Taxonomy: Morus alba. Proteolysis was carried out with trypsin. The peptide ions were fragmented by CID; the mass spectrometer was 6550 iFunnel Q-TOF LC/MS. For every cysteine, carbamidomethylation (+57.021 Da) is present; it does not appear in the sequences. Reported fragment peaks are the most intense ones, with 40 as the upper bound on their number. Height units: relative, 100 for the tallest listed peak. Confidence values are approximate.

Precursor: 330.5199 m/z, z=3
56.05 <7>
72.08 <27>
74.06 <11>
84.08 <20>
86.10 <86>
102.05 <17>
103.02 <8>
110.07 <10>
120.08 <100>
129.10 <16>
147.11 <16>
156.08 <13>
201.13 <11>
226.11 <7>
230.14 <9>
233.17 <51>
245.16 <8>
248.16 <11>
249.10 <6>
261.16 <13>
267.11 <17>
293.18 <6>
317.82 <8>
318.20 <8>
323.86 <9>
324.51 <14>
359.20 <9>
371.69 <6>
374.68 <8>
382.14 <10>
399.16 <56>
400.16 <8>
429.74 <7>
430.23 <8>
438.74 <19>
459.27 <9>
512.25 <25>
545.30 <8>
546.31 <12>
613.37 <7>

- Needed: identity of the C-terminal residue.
  Lysine, i.e. K.

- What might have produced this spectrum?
  IKIEEETK
Match probability: 90%

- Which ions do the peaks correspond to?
  * 74.06 = y(1)(2+)
* 84.08 = imm. K-17
* 86.10 = imm. L/I
* 129.10 = y(1)-18
* 147.11 = y(1)
* 248.16 = y(2)
* 324.51 = prec-18(3+)
* 374.68 = y(6)(2+)
* 430.23 = y(7)-17(2+)
* 438.74 = y(7)(2+)
* 613.37 = b(5)

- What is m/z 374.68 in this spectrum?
  The signal at m/z 374.68 corresponds to y(6)(2+), namely the last 6 residues (IEEETK), charge 2+.

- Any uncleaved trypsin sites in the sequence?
  It contains 1, located after K2.